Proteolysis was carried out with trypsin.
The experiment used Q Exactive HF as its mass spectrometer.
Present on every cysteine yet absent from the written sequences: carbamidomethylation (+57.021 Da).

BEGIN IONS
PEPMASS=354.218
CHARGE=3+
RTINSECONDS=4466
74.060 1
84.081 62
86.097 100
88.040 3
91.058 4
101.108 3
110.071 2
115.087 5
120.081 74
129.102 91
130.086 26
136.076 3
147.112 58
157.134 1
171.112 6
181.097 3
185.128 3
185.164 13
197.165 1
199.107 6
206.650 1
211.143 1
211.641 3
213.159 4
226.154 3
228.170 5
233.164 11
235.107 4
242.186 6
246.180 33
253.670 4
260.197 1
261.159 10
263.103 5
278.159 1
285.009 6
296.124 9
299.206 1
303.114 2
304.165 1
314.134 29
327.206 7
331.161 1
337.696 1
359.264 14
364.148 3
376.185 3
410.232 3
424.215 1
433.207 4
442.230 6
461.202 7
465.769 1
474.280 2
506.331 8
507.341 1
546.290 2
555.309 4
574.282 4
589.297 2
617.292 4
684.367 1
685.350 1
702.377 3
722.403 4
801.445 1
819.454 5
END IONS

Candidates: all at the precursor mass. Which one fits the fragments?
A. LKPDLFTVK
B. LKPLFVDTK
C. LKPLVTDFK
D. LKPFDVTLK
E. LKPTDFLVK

Candidate E. The b and y ions that match come to 8 for A, 7 for B, 7 for C, 9 for D and 14 for E.

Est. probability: 99%
Peaks accounted for: 74.060 = y1^2, 84.081 = K-NH3 immonium, 86.097 = L/I immonium, 88.040 = D immonium, 101.108 = K immonium, 120.081 = F immonium, 129.102 = y1-H2O, 130.086 = y1-NH3, 147.112 = y1, 171.112 = PT-CO internal, 181.097 = PT-H2O internal, 185.164 = LV-CO internal, 199.107 = PT internal, 211.641 = b4-H2O^2, 213.159 = LV internal, 226.154 = KP internal, 228.170 = y2-H2O, 233.164 = FL-CO internal, 235.107 = DF-CO internal, 242.186 = b2, 246.180 = y2, 253.670 = y4^2, 261.159 = FL internal, 263.103 = DF internal, 278.159 = b5^2, 296.124 = PTD-H2O internal, 314.134 = PTD internal, 359.264 = y3, 364.148 = TDF internal, 376.185 = DFL internal, 410.232 = y7^2, 442.230 = KPTD internal, 461.202 = PTDF internal, 465.769 = y8-NH3^2, 474.280 = y8^2, 506.331 = y4, 555.309 = b5, 574.282 = PTDFL internal, 684.367 = b6-H2O, 685.350 = b6-NH3, 702.377 = b6, 722.403 = y6, 801.445 = y7-H2O, 819.454 = y7